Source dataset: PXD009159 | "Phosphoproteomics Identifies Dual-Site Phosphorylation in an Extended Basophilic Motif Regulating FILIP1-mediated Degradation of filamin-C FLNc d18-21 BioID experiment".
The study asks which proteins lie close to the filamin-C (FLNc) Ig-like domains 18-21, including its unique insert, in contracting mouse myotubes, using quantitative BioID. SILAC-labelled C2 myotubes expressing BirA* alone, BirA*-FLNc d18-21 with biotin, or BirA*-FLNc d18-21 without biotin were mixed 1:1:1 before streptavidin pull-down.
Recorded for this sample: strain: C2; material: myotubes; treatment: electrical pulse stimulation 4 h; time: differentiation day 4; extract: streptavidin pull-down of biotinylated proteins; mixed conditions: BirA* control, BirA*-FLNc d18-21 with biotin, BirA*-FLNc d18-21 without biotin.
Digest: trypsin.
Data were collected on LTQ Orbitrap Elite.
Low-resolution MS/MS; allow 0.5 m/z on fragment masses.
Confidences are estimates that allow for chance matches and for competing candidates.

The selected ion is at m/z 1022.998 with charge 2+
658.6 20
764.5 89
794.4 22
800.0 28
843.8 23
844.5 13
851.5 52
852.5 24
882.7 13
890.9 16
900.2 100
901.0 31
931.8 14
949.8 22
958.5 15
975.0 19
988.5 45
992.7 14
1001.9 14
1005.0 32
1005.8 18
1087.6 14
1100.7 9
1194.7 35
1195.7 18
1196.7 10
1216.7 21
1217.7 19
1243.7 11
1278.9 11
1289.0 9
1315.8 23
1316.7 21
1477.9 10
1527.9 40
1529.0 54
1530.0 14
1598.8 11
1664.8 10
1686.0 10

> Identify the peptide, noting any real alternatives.
MDISAPDVEVHGPEWNLK[Label:13C(6)15N(2)]
Certainty: secure, 99%

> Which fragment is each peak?
y6 at 794.4; y7 at 851.5; y8 at 988.5; y9 at 1087.6; y10 at 1216.7; y11 at 1315.8; y11++ at 658.6; y13 at 1527.9; y13++ at 764.5; y14 at 1598.8; y14++ at 800.0; y15 at 1686.0; y15++ at 843.8; y16++ at 900.2; b9 at 958.5; b11 at 1194.7; b14 at 1477.9; y7 iso1 at 852.5; b11 iso1 at 1195.7; y10 iso1 at 1217.7; y11 iso1 at 1316.7

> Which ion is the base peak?
m/z 900.2 is labelled y16++, which refers to the last 16 residues (ISAPDVEVHGPEWNLK), charge 2+.